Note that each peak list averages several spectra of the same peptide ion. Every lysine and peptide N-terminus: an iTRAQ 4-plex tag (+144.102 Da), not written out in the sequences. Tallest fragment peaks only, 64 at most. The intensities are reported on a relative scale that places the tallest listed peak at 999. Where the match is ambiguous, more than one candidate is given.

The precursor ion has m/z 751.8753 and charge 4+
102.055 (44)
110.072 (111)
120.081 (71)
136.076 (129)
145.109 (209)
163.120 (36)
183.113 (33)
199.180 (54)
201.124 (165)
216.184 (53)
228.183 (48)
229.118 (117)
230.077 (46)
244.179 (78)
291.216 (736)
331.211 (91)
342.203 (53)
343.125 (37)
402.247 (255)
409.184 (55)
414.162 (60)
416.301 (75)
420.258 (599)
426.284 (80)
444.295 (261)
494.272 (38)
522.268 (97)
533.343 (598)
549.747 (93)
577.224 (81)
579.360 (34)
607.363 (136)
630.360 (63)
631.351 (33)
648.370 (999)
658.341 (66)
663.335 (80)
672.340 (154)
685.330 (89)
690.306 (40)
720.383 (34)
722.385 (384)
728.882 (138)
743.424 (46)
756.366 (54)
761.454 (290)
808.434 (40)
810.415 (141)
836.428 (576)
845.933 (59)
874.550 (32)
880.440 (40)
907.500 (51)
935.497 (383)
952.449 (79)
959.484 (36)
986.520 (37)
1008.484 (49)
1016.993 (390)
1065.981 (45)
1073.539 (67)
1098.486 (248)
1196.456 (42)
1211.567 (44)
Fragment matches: 291.216: y1 +K; 420.258: y2 +E; 533.343: y3 +L; 648.370: y4 +D; 761.454: y5 +L; 244.179: b1 +V; 331.211: b2 +S; 444.295: b3 +I; 607.363: b4 +Y; 722.385: b5 +D; 836.428: b6 +N; 935.497: b7 +V; 672.340: b11^2+; 728.882: b12^2+ +L; 810.415: b13^2+ +Y; 845.933: b14^2+ +A; 1065.981: b18^2+; 402.247: y2-H2O; 630.360: y4-H2O; 986.520: y17-H3PO4^2+; 426.284: b3-H2O; 663.335: b11-H2O^2+; 880.440: b15-H3PO4^2+; 959.484: b17-H3PO4^2+; 1016.993: b18-H3PO4^2+; 1073.539: b19-H3PO4^2+; 216.184: a1; 416.301: a3; 579.360: a4; 808.434: a6; 907.500: a7; 183.113: internal SI-H2O; 201.124: internal SI; 229.118: internal DL; 230.077: internal DN; 342.203: internal DLL; 409.184: internal PSSH; 522.268: internal PSSHL; 685.330: internal PSSHLY; 102.055: imm(E); 110.072: imm(H); 136.076: imm(Y); 145.109: whole tag
Leading candidate: VSIYDNVPSSHLYAS(ph)TGDLLDLEK (0.80); VSIYDNVPSSHLYAST(ph)GDLLDLEK (0.15)
The peaks do not settle the modification site.

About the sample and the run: The sample derives from Mus musculus. Which fragmentation method? HCD.